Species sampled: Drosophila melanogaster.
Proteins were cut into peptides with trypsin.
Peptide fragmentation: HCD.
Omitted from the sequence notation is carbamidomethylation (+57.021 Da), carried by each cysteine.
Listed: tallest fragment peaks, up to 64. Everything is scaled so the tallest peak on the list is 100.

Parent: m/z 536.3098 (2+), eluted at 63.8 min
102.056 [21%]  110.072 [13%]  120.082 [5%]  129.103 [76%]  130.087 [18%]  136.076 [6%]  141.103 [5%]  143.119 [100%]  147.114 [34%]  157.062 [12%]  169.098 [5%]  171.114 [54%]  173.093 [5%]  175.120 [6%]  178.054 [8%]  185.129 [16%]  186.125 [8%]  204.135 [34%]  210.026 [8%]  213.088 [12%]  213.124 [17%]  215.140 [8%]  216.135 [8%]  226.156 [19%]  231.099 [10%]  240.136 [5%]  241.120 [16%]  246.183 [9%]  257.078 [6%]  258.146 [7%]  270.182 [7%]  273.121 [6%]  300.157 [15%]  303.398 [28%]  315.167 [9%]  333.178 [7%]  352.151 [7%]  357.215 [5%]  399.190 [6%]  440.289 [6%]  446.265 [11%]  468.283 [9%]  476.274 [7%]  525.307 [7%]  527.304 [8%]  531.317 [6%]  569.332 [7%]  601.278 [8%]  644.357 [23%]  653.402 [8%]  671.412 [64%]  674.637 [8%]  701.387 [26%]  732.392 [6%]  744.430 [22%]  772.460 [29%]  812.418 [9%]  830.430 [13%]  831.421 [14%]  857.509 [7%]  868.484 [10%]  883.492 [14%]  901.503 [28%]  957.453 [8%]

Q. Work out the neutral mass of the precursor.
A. 1070.605 Da, where the mass equals 2 times (m/z − 1.00728).

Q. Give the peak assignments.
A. {"147.114": "y1", "204.135": "y2", "333.178": "y3", "446.265": "y4", "671.412": "y6", "772.460": "y7", "901.503": "y8", "171.114": "b2", "300.157": "b3", "868.484": "b8", "129.103": "y1-H2O", "130.087": "y1-NH3", "186.125": "y2-H2O", "315.167": "y3-H2O", "653.402": "y6-H2O", "883.492": "y8-H2O", "143.119": "a2", "527.304": "prec-H2O^2", "213.088": "internal ET-H2O", "226.156": "internal PK", "231.099": "internal ET", "440.289": "internal TPKI", "468.283": "internal PKIE", "525.307": "internal PKIEG", "102.056": "imm E"}

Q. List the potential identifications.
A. GLETPKIEGK 0.99